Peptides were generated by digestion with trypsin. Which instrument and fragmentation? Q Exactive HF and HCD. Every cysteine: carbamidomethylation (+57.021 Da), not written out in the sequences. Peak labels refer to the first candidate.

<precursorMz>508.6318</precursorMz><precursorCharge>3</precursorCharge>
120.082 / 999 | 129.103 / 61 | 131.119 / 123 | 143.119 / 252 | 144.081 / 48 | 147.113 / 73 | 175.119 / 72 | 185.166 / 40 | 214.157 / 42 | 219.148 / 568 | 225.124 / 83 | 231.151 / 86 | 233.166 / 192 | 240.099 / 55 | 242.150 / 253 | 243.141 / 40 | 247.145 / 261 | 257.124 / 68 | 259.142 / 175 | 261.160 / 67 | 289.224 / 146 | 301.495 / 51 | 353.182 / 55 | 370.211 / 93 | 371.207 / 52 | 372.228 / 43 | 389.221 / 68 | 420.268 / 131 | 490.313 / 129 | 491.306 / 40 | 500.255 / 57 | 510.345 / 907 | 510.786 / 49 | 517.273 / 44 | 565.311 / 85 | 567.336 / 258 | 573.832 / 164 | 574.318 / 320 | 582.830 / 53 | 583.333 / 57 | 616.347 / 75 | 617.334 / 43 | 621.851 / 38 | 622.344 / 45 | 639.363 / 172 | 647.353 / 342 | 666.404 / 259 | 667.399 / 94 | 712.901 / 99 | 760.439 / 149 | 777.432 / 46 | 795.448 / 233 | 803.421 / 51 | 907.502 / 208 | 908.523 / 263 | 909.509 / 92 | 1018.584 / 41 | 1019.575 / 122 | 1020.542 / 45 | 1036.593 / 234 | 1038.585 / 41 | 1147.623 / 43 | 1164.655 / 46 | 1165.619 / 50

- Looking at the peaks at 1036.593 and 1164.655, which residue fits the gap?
  The residue matching the gap of 128.062 is glutamine (Q), residue mass 128.059.

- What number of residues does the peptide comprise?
  12 residues long.

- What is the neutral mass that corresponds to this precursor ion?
  From (m/z − 1.00728) × 3 we get 1522.874 Da.

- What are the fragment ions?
  147.113 (y1 +K), 289.224 (y2 +K(me)), 420.268 (y3 +M), 567.336 (y4 +F), 666.404 (y5 +V), 795.448 (y6 +E), 908.523 (y7 +L), 1036.593 (y8 +Q), 1164.655 (y9 +Q), 582.830 (y9^2), 639.363 (y10^2 +L), 712.901 (y11^2 +F), 247.145 (b2 +VF), 616.347 (b5 +LQQ), 129.103 (y1-H2O), 777.432 (y6-H2O), 389.221 (y6-H2O^2), 1018.584 (y8-H2O), 1019.575 (y8-NH3), 1147.623 (y9-NH3), 574.318 (y9-NH3^2), 219.148 (a2), 214.157 (internal-LQ-CO), 233.166 (internal-FL-CO), 242.150 (internal-LQ), 257.124 (internal-QQ), 261.160 (internal-FL), 370.211 (internal-LQQ), 120.082 (Imm-F), 583.333 (y9^2 isotope)

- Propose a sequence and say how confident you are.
  - VFLQQLEVFMK(me)K, probability 0.90